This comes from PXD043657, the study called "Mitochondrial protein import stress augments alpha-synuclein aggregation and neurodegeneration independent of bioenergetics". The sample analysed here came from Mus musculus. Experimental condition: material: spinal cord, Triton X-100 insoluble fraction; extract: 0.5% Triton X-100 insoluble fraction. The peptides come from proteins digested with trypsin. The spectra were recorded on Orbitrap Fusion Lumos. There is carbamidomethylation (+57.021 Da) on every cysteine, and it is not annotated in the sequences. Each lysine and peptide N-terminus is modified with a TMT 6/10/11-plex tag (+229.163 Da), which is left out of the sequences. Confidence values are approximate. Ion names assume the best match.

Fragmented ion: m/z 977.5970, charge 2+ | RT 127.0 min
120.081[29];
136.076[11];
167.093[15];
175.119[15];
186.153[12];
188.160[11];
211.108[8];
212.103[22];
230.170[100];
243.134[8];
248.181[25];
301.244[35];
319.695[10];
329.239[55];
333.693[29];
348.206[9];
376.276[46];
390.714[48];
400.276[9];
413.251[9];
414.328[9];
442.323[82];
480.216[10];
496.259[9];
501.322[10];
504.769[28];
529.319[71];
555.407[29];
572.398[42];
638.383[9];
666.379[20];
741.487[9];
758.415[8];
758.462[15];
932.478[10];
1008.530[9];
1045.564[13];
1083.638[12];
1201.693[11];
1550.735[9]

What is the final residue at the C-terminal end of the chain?
Lysine, K.

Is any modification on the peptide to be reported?
No modification to report.

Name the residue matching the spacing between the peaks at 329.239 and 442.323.
The gap comes to 113.084. The residue that fits is leucine or isoleucine (L/I), residue mass 113.084.

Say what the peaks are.
y1 = 376.276; y3 = 572.398; y5 = 758.462; b1 = 329.239; b2 = 442.323; b3 = 555.407; b4 = 741.487; b7 = 1083.638; a1 = 301.244; a2 = 414.328; whole tag = 230.170

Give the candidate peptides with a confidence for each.
VLIWNLDIGEPVK, almost certain